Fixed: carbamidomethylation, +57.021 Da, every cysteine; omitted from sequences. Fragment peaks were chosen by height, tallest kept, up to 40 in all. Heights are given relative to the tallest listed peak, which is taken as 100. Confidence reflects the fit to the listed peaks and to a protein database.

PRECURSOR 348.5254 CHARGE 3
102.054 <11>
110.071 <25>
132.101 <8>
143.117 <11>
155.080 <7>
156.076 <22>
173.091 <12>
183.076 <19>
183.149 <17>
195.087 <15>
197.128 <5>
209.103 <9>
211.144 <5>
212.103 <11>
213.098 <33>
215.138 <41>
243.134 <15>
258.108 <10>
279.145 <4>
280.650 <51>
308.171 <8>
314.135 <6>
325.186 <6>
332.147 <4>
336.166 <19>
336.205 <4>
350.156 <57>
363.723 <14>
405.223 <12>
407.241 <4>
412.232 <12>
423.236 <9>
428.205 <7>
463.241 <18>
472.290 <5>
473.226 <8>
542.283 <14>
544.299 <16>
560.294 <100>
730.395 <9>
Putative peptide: LEAGLPLHGH
Match confidence: confident
PTMs: none
Elemental formula: C47H74N14O13
Calculated mass: 1042.5560 Da
Error: -1.5 ppm
Bond coverage: 7 of 9
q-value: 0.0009
Protein match: aminomethyltransferase (gcvT, A0A0D8FXL8)
Position in protein: 220-229
Species: Ferrimicrobium acidiphilum
Precursor neutral mass: 1042.554 Da
Residues whose order the peaks leave open: L1-E2, G4-L5
Peak identities: {"560.294": "y5", "350.156": "y3", "280.650": "y5²⁺", "215.138": "a2", "213.098": "y2", "110.071": "imm(H)", "156.076": "y1", "463.241": "y4", "183.149": "int(LP-CO)", "243.134": "b2", "195.087": "y2-H2O", "405.223": "int(PLHG)", "102.054": "imm(E)", "258.108": "int(EAG)", "730.395": "y7", "308.171": "int(LHG)", "211.144": "int(LP)", "332.147": "y3-H2O"}

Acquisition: The biological source of the sample is Ferrimicrobium acidiphilum DSM 19497. Sample conditions: strain: DSM 19497; material: cells. The enzyme used for digestion was trypsin. Instrument used: Orbitrap Fusion. Fragmentation used: HCD.